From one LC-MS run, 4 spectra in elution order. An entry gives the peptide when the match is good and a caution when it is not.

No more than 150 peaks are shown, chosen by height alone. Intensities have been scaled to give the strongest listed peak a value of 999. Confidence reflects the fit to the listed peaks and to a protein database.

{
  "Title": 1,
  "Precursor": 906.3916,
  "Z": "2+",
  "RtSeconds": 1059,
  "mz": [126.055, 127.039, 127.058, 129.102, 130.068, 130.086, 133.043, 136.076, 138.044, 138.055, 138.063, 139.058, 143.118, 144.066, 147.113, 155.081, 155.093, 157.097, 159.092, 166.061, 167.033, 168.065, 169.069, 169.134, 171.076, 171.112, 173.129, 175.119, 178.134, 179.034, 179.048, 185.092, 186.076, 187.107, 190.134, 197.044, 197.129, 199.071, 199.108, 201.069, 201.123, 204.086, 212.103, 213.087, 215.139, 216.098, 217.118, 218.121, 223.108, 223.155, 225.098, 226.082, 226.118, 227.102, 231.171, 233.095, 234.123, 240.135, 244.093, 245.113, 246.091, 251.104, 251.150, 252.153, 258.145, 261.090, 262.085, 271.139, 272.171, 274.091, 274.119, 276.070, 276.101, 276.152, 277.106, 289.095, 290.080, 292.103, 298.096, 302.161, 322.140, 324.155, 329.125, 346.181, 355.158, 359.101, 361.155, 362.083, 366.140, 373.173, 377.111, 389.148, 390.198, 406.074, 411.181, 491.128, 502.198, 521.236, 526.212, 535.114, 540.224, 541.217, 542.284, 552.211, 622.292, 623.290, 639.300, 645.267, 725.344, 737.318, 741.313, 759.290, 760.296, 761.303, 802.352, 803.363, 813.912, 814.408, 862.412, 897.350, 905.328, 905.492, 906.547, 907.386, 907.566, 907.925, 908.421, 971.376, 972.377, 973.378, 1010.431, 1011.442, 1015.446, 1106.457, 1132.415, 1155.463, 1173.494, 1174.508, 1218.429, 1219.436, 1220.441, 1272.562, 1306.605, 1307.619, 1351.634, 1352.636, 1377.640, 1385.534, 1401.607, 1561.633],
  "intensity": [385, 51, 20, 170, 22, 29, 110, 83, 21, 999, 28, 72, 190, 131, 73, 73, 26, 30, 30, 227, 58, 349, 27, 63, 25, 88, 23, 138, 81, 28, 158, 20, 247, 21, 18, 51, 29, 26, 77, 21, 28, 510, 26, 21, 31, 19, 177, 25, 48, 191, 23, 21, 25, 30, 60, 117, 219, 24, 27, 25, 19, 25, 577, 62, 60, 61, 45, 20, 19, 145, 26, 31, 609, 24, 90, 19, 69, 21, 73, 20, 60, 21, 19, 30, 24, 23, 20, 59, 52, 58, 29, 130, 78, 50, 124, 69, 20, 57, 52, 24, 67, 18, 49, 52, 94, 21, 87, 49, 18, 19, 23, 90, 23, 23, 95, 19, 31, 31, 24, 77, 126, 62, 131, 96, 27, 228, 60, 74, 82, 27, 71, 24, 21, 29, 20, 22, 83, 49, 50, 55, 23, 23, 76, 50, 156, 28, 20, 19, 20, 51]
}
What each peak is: y1 = 147.11; y2 = 276.15; y3 = 390.20; y4 = 521.24; y5 = 622.29; y6 = 737.32; y7 = 897.35; y8 = 1010.43; y9 = 1173.49; y10 = 1272.56; y11 = 1401.61; y12 = 1561.63; b2 = 251.15; b3 = 411.18; b4 = 540.22; b5 = 639.30; b6 = 802.35; y1-H2O = 129.10; y1-NH3 = 130.09; y2-H2O = 258.15; y3-NH3 = 373.17; a2 = 223.16; int(C[Carbamidomethyl]DT-H2O) = 359.10; int(C[Carbamidomethyl]DT) = 377.11; int(C[Carbamidomethyl]EV) = 389.15; int(HC[Carbamidomethyl]EV) = 526.21; int(C[Carbamidomethyl]EVY) = 552.21; immonium C(cam) = 133.04; immonium Y = 136.08; b2 13C = 252.15; y5 13C = 623.29; y8 13C = 1011.44
Top hit: LHC[Carbamidomethyl]EVYLC[Carbamidomethyl]DTMNEK
Match probability: 99%
Mods: carbamidomethylation on C3 and carbamidomethylation on C8
Elemental formula: C75H118N20O26S3
Monoisotopic mass: 1810.7688 Da
Mass error: -0.1 ppm
Protein: Uromodulin (UMOD, P07911)
Measured neutral mass: 1810.769 Da

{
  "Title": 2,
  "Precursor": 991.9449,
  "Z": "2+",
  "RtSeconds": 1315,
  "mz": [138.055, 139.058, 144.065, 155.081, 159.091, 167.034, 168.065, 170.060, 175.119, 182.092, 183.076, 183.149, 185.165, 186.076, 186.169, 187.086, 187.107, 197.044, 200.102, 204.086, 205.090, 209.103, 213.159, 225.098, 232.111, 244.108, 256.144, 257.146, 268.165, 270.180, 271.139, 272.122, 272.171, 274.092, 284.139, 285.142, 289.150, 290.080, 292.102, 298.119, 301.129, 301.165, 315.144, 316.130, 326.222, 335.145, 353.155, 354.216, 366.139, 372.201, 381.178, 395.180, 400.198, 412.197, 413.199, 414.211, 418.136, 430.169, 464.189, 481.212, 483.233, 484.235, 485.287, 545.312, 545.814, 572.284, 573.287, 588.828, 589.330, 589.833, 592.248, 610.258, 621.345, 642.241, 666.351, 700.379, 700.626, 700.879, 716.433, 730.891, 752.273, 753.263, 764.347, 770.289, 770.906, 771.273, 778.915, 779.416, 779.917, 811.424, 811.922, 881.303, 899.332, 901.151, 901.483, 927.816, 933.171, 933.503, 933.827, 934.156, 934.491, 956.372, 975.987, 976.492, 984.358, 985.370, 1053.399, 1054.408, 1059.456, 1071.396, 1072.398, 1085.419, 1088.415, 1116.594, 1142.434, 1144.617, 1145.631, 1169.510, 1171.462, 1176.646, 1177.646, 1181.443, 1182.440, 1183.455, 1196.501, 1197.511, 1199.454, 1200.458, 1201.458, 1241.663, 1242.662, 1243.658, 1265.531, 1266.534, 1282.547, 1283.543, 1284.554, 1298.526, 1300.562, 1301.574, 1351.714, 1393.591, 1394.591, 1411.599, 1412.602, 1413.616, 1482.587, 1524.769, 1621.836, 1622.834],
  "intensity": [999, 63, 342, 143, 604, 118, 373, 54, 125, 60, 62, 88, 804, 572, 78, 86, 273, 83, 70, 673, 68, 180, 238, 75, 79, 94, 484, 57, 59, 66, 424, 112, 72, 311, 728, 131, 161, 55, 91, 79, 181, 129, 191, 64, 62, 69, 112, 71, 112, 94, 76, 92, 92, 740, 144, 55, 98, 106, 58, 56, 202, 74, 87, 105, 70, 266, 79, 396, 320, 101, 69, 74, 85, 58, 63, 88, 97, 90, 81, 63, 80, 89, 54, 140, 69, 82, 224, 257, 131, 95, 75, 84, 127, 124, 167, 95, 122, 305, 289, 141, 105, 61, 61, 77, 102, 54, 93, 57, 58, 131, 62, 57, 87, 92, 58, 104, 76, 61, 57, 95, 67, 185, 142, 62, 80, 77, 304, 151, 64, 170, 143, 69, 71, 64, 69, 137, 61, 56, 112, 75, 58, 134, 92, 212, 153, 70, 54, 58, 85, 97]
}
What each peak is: y3 = 289.15; y5 = 572.28; b2 = 213.16; b3 = 270.18; b9 = 1059.46; b10 = 1196.50; b11 = 1283.54; b12 = 1411.60; y3-H2O = 271.14; y3-NH3 = 272.12; b11-H2O = 1265.53; b12-H2O = 1393.59; a2 = 185.17; immonium W = 159.09; a2 13C = 186.17; y5 13C = 573.29; b10 13C = 1197.51; b11-H2O 13C = 1266.53; b11 13C = 1284.55; b12-H2O 13C = 1394.59; b12 13C = 1412.60; b12 13C2 = 1413.62
Top hit: IVGGWEC[Carbamidomethyl]EQHSQPWQAA
Match probability: 80%
Measured neutral mass: 1981.875 Da

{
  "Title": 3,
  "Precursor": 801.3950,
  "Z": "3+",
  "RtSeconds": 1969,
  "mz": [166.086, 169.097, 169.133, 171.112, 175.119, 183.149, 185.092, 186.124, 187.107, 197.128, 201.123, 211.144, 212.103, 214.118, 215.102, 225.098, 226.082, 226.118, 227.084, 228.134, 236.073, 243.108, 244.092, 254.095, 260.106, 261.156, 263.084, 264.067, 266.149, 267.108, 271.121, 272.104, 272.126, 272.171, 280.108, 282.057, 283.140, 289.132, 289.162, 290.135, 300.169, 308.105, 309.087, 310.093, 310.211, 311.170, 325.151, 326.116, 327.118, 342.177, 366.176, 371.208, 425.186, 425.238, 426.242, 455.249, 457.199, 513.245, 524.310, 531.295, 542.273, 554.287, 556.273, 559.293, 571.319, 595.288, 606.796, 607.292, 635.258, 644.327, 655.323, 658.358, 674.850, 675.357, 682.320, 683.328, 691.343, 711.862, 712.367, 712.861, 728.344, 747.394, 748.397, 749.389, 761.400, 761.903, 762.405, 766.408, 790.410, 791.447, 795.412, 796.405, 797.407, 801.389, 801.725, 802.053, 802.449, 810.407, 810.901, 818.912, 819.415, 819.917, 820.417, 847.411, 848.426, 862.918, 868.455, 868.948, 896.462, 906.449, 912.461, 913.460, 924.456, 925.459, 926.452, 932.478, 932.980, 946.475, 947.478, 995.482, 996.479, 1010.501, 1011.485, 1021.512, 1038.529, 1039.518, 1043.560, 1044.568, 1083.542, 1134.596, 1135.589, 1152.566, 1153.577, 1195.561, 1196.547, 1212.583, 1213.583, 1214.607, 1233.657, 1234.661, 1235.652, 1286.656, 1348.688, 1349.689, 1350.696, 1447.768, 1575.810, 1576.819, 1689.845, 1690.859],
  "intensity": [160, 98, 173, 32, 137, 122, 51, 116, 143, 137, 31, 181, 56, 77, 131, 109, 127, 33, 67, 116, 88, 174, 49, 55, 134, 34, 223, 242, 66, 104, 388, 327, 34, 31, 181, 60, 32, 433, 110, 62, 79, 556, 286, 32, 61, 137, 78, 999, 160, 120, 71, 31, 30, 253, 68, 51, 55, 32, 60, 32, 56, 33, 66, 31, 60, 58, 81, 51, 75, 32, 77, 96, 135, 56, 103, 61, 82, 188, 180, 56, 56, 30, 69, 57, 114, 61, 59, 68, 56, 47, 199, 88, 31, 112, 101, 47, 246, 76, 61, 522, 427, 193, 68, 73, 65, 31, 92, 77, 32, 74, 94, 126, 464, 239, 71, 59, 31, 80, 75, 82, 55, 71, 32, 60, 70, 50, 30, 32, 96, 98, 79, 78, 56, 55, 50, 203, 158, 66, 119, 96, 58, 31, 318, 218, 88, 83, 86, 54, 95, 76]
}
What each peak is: y1 = 166.09; y2 = 326.12; y3 = 425.19; b2 = 289.13; b7 = 847.41; b8 = 946.48; b9 = 1083.54; b9++ = 542.27; b10 = 1212.58; b10++ = 606.80; b11++ = 655.32; b12++ = 711.86; b13++ = 761.40; b14++ = 818.91; b15++ = 868.46; b16++ = 932.48; y2-H2O = 308.11; b2-H2O = 271.12; b2-NH3 = 272.10; b10-NH3 = 1195.56; b14-NH3++ = 810.41; a7 = 819.42; precursor+++ = 801.39; int(PLV) = 310.21; int(PVN) = 311.17; int(VQN) = 342.18; int(VHE) = 366.18; int(PLVD) = 425.24; int(FVHE) = 513.25; int(PLVDV) = 524.31; int(PVNTFV) = 658.36; b2-H2O 13C = 272.13; b2 13C = 290.14; y2 13C = 327.12; int(PLVD) 13C = 426.24; b10++ 13C = 607.29; b12++ 13C = 712.37; b13++ 13C = 761.90; b13++ 13C2 = 762.41; precursor+++ 13C = 801.73; precursor+++ 13C2 = 802.05; b14-NH3++ 13C = 810.90; a7 13C = 820.42; b16++ 13C = 932.98; b8 13C = 947.48; b10 13C = 1213.58
Top hit: C[Carbamidomethyl]KPVNTFVHEPLVDVQNVC[Carbamidomethyl]F
Match probability: 99%
Mods: carbamidomethylation on C1 and carbamidomethylation on C19
Elemental formula: C107H164N28O31S2
Monoisotopic mass: 2401.1559 Da
Mass error: +3.0 ppm
Protein: Ribonuclease pancreatic (RNASE1, P07998)
Measured neutral mass: 2401.163 Da

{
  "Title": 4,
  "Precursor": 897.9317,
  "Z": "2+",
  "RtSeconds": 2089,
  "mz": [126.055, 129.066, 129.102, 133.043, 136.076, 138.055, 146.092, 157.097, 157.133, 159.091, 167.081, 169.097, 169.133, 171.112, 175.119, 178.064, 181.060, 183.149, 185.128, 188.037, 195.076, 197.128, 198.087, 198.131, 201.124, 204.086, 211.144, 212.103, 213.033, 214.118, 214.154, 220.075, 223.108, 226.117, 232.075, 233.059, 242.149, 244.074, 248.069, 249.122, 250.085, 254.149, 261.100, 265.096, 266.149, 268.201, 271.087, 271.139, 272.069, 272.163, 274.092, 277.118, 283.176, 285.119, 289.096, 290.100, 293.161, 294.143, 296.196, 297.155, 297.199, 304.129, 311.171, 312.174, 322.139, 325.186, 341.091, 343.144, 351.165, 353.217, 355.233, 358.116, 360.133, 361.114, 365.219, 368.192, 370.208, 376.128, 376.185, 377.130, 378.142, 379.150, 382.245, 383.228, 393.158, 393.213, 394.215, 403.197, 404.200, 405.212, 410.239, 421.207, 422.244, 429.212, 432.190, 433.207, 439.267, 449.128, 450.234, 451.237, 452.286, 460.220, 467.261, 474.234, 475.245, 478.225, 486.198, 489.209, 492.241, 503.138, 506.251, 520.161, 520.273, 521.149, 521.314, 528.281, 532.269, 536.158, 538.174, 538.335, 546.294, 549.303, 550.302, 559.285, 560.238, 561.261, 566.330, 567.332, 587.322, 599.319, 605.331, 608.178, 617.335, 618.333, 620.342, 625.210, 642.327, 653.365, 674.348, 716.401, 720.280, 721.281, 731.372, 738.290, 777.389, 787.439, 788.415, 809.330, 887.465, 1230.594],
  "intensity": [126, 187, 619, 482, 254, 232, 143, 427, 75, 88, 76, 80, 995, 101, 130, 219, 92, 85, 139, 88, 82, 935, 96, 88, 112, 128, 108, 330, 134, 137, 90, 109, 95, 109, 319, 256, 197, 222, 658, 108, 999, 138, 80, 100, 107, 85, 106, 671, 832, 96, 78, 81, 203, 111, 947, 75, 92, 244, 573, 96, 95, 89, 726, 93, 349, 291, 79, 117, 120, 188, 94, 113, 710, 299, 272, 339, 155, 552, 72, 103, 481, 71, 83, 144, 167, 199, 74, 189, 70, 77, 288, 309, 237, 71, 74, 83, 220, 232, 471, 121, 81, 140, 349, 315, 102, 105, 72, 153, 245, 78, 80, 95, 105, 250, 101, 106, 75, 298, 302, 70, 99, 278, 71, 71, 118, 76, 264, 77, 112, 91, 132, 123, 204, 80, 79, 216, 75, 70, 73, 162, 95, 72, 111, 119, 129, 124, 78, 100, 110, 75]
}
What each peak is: y2 = 250.09; y3 = 378.14; y4 = 538.17; y5 = 625.21; y6 = 738.29; y7 = 809.33; b2 = 157.10; b3 = 271.14; b4 = 368.19; b5 = 467.26; b6 = 566.33; b7 = 653.37; b9 = 887.47; y2-H2O = 232.08; y3-H2O = 360.13; y3-NH3 = 361.11; y4-H2O = 520.16; y4-NH3 = 521.15; y5-NH3 = 608.18; y6-H2O = 720.28; b4-NH3 = 351.17; b5-NH3 = 450.23; b6-NH3 = 549.30; a2 = 129.10; a5 = 439.27; a6 = 538.34; int(AVA) = 242.15; int(ALS-H2O) = 254.15; int(ALS) = 272.16; int(PVV) = 296.20; int(SYA-H2O) = 304.13; int(VNP) = 311.17; int(SYA) = 322.14; int(AVAL) = 355.23; int(SC[Carbamidomethyl]Q-H2O) = 358.12; int(SC[Carbamidomethyl]Q) = 376.13; int(PVVS) = 383.23; int(YAVA) = 405.21; int(VNPV) = 410.24; int(VSYA) = 421.21; int(ALSC[Carbamidomethyl]) = 432.19; int(C[Carbamidomethyl]QC[Carbamidomethyl]) = 449.13; int(LSC[Carbamidomethyl]Q) = 489.21; int(SC[Carbamidomethyl]QC[Carbamidomethyl]) = 536.16; int(PVVSY) = 546.29; immonium C(cam) = 133.04; immonium Y = 136.08; int(PVV) 13C = 297.20; int(VNP) 13C = 312.17; int(SC[Carbamidomethyl]Q) 13C = 377.13; b5-NH3 13C = 451.24; b6-NH3 13C = 550.30; b6 13C = 567.33; y6-H2O 13C = 721.28
Top hit: GVNPVVSYAVALSC[Carbamidomethyl]QC[Carbamidomethyl]A
Match probability: 99%
Mods: carbamidomethylation on C14 and carbamidomethylation on C16
Elemental formula: C76H123N21O25S2
Monoisotopic mass: 1793.8440 Da
Mass error: +2.7 ppm
Measured neutral mass: 1793.849 Da

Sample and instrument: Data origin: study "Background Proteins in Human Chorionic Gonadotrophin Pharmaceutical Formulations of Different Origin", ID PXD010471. Organism: Homo sapiens. The peptides come from proteins digested with trypsin. Note that the data were acquired on Q Exactive with HCD fragmentation.